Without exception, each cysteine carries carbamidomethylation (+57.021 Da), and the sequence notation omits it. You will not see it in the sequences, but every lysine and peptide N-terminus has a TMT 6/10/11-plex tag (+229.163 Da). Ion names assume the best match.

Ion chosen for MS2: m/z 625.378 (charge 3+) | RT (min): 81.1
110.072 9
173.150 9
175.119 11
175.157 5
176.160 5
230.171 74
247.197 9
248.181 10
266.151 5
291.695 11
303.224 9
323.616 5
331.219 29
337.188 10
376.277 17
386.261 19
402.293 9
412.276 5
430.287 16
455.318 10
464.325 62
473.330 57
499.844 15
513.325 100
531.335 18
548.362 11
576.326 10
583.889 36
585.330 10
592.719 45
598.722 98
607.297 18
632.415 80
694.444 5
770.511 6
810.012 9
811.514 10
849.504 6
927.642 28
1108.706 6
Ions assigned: 376.277 y1, 473.330 y2, 927.642 y4, 464.325 y4++, 499.844 y5++, 583.889 y7++, 632.415 y8++, 331.219 b1, 430.287 b2, 455.318 y2-H2O, 412.276 b2-H2O, 513.325 b3-H3PO4, 849.504 b7-H3PO4, 303.224 a1, 402.293 a2, 592.719 parent-H3PO4+++, 266.151 PPA internal, 337.188 PPAA internal, 694.444 PAAPK internal, 230.171 cleaved tag
Top candidate: TVT[+79.9663]PPAAPKPK, 99%
Modifications: phosphorylation on T3 | Chemical formula: C75[13C]12H148N16[15N]3O23P | Calculated mass: 1873.1047 Da | Bond coverage: 8 of 10 | From protein: PHD finger protein 21A (Phf21a, Q6ZPK0) | Taxon: Mus musculus | Order taken from the database: P5-A6, P8-K9

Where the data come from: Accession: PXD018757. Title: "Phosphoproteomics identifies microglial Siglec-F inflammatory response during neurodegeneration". The specimen is from Mus musculus. Sample details: method: TMT labelled, phosphopeptide enrichment, LC-MS/MS. The protein sample was treated with trypsin for digestion. Fragmentation | HCD.